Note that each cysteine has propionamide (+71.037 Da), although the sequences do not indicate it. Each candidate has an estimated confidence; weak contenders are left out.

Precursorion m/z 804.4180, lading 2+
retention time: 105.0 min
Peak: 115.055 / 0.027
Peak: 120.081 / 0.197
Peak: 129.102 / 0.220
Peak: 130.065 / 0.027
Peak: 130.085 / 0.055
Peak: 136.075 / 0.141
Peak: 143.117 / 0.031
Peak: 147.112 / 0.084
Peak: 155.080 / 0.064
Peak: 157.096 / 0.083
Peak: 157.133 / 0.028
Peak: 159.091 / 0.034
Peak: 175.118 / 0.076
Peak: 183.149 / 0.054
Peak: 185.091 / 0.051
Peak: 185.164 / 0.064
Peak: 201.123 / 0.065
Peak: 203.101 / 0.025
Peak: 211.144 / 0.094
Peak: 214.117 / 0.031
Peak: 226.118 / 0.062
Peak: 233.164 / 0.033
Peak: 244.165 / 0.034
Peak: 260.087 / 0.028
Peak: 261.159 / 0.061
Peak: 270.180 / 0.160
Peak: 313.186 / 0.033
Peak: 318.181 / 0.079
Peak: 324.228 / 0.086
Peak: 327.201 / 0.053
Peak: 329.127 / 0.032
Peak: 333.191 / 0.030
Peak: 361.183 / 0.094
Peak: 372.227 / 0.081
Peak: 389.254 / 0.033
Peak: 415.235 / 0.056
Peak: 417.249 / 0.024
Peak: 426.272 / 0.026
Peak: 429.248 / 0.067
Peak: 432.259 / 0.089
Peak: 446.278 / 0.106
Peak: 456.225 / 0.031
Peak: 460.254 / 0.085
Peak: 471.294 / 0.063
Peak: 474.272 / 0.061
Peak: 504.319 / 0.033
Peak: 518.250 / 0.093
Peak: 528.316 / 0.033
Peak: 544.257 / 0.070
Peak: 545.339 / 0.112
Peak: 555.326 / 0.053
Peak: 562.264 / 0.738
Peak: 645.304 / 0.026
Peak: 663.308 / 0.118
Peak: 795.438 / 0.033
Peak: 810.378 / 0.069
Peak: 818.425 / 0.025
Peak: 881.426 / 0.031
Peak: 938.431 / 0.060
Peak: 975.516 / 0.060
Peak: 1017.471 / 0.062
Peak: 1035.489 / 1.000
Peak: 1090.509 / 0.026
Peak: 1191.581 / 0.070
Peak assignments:
120.081	Imm-F
129.102	a2
130.085	y1-NH3
147.112	y1
155.080	internal-PG
157.096	b2
226.118	internal-PGA
233.164	internal-LF-CO
261.159	internal-LF
270.180	b3
318.181	internal-LFG
329.127	internal-PGC
389.254	a4
417.249	b4
446.278	a5
474.272	b5
518.250	y10²⁺
544.257	y5-H2O
555.326	b6-H2O
562.264	y5
645.304	y6-H2O
663.308	y6
810.378	y7
881.426	y8
938.431	y9
1017.471	y10-H2O
1035.489	y10
1191.581	y12
ID: GVLFGVPGAFTPGCSK
Confidence in the match: 0.99
Formula: C74H114N18O20S | Calculated monoisotopic mass: 1606.8177 Da | Mass error: +2.3 ppm | From protein: Peroxiredoxin-5, mitochondrial (PRDX5, P30044) | Species: Homo sapiens | Measured neutral mass: 1606.821 Da | Order not shown by the fragments: G1-V2, P12-S15

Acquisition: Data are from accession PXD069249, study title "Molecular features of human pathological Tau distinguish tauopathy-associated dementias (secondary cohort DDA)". Sample organism: Homo sapiens. Experimental condition: material: brain tissue, Brodmann area 39; extract: sarkosyl-insoluble fraction; clinical group: corticobasal degeneration. Peptides were generated by digestion with trypsin. Instrument: Q Exactive HF; fragmentation: HCD.